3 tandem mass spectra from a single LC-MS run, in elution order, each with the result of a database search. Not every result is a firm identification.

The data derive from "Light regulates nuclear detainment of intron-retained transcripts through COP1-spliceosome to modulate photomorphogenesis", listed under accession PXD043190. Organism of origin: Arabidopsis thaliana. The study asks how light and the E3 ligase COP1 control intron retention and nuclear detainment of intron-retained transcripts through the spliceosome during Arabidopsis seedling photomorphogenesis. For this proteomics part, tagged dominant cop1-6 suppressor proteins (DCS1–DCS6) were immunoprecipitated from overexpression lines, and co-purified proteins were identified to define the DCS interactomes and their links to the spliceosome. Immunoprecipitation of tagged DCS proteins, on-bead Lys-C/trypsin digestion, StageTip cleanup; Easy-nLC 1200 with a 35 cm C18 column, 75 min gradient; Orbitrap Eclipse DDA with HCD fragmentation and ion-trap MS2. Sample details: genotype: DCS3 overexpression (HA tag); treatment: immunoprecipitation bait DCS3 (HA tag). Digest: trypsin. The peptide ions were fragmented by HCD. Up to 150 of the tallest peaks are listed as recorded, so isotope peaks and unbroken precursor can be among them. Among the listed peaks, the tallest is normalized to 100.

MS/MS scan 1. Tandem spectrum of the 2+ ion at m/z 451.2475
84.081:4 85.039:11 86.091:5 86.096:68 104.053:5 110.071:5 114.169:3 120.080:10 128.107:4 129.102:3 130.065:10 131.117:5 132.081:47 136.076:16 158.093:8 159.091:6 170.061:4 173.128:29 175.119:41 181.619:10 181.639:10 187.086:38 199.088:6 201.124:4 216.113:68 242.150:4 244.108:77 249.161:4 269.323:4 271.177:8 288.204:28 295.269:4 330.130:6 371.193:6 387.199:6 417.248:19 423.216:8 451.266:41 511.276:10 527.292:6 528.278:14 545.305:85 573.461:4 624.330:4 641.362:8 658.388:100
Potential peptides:
  GWIQELR (98%)
Monoisotopic mass: 900.4818 Da
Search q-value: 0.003
Observed mass: 900.480 Da
Fragment annotation: 175.119 y_1+; 288.204 y_2+; 417.248 y_3+; 545.305 y_4+; 658.388 y_5+; 244.108 b_2+; 158.093 y_1-NH3+; 271.177 y_2-NH3+; 527.292 y_4-H2O+; 528.278 y_4-NH3+; 641.362 y_5-NH3+; 216.113 a_2+; 242.150 int(IQ); 371.193 int(IQE); 86.096 imm(L/I); 159.091 imm(W)

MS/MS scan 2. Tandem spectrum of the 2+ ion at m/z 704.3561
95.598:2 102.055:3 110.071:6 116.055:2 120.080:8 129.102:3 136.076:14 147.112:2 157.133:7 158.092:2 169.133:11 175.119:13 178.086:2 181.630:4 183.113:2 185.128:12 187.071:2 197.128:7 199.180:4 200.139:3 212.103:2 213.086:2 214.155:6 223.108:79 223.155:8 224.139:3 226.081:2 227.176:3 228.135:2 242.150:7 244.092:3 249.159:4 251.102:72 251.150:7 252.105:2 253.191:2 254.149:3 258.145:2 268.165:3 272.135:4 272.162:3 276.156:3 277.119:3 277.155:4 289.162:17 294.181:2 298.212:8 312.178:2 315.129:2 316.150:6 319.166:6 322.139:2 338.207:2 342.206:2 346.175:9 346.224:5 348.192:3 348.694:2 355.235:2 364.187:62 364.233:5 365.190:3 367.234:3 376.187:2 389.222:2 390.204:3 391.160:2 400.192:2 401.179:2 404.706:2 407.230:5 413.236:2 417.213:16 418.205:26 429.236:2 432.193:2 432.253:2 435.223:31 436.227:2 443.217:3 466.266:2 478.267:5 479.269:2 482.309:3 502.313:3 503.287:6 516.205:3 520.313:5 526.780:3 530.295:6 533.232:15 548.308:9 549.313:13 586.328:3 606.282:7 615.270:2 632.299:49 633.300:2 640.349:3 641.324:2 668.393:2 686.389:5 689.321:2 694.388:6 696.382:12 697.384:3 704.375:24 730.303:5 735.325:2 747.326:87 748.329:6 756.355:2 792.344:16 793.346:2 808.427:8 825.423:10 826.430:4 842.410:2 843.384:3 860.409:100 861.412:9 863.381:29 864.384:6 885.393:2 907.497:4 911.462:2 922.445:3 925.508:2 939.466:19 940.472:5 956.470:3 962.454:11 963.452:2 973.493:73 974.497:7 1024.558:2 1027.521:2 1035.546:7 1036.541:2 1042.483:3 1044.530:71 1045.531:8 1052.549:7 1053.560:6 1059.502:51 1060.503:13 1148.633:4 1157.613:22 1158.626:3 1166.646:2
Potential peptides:
  SYLALIDVDENR (99%)
Monoisotopic mass: 1406.7042 Da
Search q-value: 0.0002
Observed mass: 1406.698 Da
Fragment annotation: 175.119 y_1+; 289.162 y_2+; 418.205 y_3+; 533.232 y_4+; 632.299 y_5+; 747.326 y_6+; 860.409 y_7+; 973.493 y_8+; 1044.530 y_9+; 1157.613 y_10+; 251.102 b_2+; 364.187 b_3+; 435.223 b_4+; 548.308 b_5+; 158.092 y_1-NH3+; 272.135 y_2-NH3+; 400.192 y_3-H2O+; 401.179 y_3-NH3+; 516.205 y_4-NH3+; 615.270 y_5-NH3+; 730.303 y_6-NH3+; 843.384 y_7-NH3+; 956.470 y_8-NH3+; 346.175 b_3-H2O+; 417.213 b_4-H2O+; 530.295 b_5-H2O+; 223.108 a_2+; 407.230 a_4+; 520.313 a_5+; 157.133 int(LA-CO); 185.128 int(LA); 199.180 int(LI-CO); 226.081 int(EN-H2O); 227.176 int(LI); 244.092 int(EN); 249.159 int(YL-CO); 277.155 int(YL); 298.212 int(LAL); 348.192 int(YLA); 443.217 int(IDVD); 102.055 imm(E); 136.076 imm(Y); 252.105 b_2+ M+1; 365.190 b_3+ M+1; 436.227 b_4+ M+1; 633.300 y_5+ M+1; 748.329 y_6+ M+1; 861.412 y_7+ M+1; 974.497 y_8+ M+1; 1045.531 y_9+ M+1; 1158.626 y_10+ M+1

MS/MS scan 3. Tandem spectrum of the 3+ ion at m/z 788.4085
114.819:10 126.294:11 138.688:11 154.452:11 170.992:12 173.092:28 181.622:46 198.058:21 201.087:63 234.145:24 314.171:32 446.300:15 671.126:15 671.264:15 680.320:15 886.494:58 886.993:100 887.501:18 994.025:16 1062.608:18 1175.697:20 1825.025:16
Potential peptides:
  AELMM[Oxidation]PYAQHLLQFVELVSK (55%)
  AELM[Oxidation]MPYAQHLLQFVELVSK (35%)
Observed mass: 2362.204 Da
Fragment annotation for the first candidate: 234.145 y_2+; 446.300 y_4+; 1062.608 y_9+; 1175.697 y_10+; 886.494 y_15++; 201.087 b_2+; 314.171 b_3+; 173.092 a_2+; 886.993 y_15++ M+1; 887.501 y_15++ M+2